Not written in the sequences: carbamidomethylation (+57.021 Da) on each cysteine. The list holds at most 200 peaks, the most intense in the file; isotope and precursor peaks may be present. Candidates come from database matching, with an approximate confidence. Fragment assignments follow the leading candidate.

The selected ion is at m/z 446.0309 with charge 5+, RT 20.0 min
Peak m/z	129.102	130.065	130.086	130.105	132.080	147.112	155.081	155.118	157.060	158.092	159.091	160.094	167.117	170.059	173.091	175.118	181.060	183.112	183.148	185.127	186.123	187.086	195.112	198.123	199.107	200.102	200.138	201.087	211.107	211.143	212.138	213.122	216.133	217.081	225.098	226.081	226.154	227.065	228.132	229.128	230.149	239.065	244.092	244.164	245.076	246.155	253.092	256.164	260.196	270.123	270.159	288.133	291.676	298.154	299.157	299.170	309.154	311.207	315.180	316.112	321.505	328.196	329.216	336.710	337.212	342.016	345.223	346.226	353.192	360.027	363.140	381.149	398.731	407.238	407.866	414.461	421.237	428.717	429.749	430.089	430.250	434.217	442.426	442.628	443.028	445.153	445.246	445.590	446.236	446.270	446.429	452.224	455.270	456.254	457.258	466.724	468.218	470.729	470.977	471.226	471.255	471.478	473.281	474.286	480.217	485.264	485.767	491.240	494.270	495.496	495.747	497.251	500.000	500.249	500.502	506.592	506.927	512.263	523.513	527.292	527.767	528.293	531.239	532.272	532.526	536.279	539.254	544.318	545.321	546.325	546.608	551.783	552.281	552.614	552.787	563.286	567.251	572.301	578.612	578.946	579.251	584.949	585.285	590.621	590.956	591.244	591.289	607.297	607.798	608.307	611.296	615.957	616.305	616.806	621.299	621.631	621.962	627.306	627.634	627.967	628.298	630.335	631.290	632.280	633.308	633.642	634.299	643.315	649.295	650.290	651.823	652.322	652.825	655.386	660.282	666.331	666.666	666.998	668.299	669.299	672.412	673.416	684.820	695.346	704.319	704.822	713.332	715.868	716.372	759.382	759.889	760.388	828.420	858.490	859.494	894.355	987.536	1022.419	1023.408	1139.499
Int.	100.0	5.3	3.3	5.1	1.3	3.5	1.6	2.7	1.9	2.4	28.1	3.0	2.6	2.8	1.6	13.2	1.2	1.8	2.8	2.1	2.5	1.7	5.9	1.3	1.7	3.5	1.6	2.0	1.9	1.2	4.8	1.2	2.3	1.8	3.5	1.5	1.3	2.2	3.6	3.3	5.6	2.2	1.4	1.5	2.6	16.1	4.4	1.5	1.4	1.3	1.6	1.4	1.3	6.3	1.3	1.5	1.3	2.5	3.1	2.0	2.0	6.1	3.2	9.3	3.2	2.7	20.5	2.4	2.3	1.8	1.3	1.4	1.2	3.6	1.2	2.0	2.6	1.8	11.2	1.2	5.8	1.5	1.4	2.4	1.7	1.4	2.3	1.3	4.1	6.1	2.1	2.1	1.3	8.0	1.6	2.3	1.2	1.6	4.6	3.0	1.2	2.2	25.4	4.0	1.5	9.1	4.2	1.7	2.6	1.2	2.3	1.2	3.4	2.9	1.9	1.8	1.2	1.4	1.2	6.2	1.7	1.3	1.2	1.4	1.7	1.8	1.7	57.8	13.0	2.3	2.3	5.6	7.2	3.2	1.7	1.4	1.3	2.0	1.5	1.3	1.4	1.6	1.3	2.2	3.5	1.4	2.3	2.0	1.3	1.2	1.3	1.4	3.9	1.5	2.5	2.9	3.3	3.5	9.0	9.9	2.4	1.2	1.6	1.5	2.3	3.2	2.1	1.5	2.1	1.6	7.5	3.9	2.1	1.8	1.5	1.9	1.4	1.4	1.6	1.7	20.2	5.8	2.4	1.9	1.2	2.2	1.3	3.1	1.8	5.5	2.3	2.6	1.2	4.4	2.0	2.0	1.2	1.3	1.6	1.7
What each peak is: y1 +R at 175.118 | y2 +A at 246.155 | y3 +V at 345.223 | y4 +Q at 473.281 | y5 +A at 544.318 | y6 +K at 672.412 | y6^2+ at 336.710 | y7 +W at 858.490 | y7^2+ at 429.749 | y8 +E at 987.536 | y8^2+ at 494.270 | y9^2+ +D at 551.783 | y10^2+ +E at 616.305 | y11^2+ +A at 651.823 | y12^2+ +K at 715.868 | y13^2+ +S at 759.382 | y13^3+ at 506.592 | y14^3+ +H at 552.281 | y15^3+ +D at 590.621 | y16^3+ +Q at 633.308 | y17^3+ +V at 666.331 | b2 +TK at 230.149 | b3 +V at 329.216 | b5 +QD at 572.301 | b12^2+ at 684.820 | y1-NH3 at 158.092 | y2-NH3 at 229.128 | y3-NH3 at 328.196 | y4-H2O at 455.270 | y4-NH3 at 456.254 | y5-NH3 at 527.292 | y6-NH3 at 655.386 | y7-NH3^2+ at 421.237 | y8-H2O^2+ at 485.264 | y10-H2O^2+ at 607.297 | y11-NH3^2+ at 643.315 | b2-H2O at 212.138 | b2-NH3 at 213.122 | b3-H2O at 311.207 | b11-H2O^2+ at 611.296 | p-H2O^5+ at 442.426 | p-NH3^5+ at 442.628 | internal AE-CO at 173.091 | internal SK-H2O at 198.123 | internal AQ at 200.102 | internal KA at 200.138 | internal AE at 201.087 | internal SK at 216.133 | internal ED-CO at 217.081 | internal HS at 225.098 | internal ED-H2O at 227.065 | internal VQ at 228.132 | internal QD at 244.092 | internal ED at 245.076 | internal DH at 253.092 | internal AQV at 299.170 | internal WK at 315.180 | internal AED at 316.112 | internal HSK at 353.192 | internal QDH at 381.149 | internal AEDE at 445.153 | internal DHSK at 468.218 | internal KVQD at 471.255 | internal VQDH at 480.217 | immonium W at 159.091 | immonium W isotope at 160.094 | y6^2+ isotope at 337.212 | y3 isotope at 346.226 | y7^2+ isotope at 430.250 | y4-NH3 isotope at 457.258 | y4 isotope at 474.286 | y8-H2O^2+ isotope at 485.767 | y13^3+ isotope at 506.927 | y5-NH3 isotope at 528.293 | y5 isotope at 545.321 | y5 2nd isotope at 546.325 | y14^3+ isotope at 552.614 | y15^3+ isotope at 590.956 | y15^3+ 2nd isotope at 591.289 | y10-H2O^2+ isotope at 607.798 | y10^2+ isotope at 616.806 | y16^3+ isotope at 633.642 | y11^2+ isotope at 652.322 | y11^2+ 2nd isotope at 652.825 | y17^3+ isotope at 666.666 | y17^3+ 2nd isotope at 666.998 | y6 isotope at 673.416 | y12^2+ isotope at 716.372 | y13^2+ isotope at 759.889 | y13^2+ 2nd isotope at 760.388 | y7 isotope at 859.494
Sequence: TKVQDHSKAEDEWKAQVAR (prob. 0.95)
Mods: none
Formula: C95H152N30O32
Monoisotopic mass: 2225.1189 Da
Error: -0.3 ppm
Explained intensity: 57%
Bonds covered: 17 of 18
Protein match: Nuclear mitotic apparatus protein 1 (NUMA1, Q14980)
Residues: 1197-1215
Species: Homo sapiens

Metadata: The sample originates from Homo sapiens. Conditions of this sample: clinical group: histologically normal; time: fetal; material: heart; extract: basic reversed-phase peptide fractionation; method: basic reversed-phase fractionation, LTQ Orbitrap Elite; fraction: 06. The peptides result from digestion with trypsin. MS2 fragmentation method: HCD.